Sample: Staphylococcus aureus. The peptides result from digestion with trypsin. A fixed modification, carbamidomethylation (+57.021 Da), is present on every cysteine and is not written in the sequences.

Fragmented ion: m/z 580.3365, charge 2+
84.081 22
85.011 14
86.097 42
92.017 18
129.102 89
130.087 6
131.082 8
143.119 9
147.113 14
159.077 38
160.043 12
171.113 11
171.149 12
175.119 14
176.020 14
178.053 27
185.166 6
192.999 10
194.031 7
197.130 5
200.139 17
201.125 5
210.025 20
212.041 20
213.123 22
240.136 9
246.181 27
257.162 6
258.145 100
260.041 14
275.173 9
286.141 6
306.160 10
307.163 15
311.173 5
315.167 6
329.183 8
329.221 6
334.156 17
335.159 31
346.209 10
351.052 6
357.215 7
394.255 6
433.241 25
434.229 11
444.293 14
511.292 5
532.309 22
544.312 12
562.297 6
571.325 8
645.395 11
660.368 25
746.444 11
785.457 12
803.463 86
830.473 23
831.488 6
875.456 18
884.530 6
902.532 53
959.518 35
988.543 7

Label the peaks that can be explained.
84.081 imm K-NH3 | 86.097 imm L/I | 129.102 y1-H2O | 130.087 y1-NH3 | 131.082 a2 | 147.113 y1 | 159.077 b2 | 240.136 b3-H2O | 257.162 y2-H2O | 258.145 b3 | 275.173 y2 | 329.183 y3-NH3 | 329.221 a4 | 346.209 y3 | 357.215 b4 | 433.241 y4 | 532.309 y5 | 645.395 y6 | 746.444 y7 | 785.457 y8-H2O | 803.463 y8 | 884.530 y9-H2O | 902.532 y9

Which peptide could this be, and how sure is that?
TGVVGTIVSAQK - high

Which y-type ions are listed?
y1, y2, y3, y4, y5, y6, y7, y8 and y9.

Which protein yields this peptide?
DUF2750 domain-containing protein (ACR79_10865, W8U450), residues 205 to 216; it is shared, with other genes numbering 2.

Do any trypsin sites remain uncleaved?
No.

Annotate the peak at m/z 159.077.
The peak at m/z 159.077 belongs to b2, i.e. the first 2 residues (TG), charge 1+.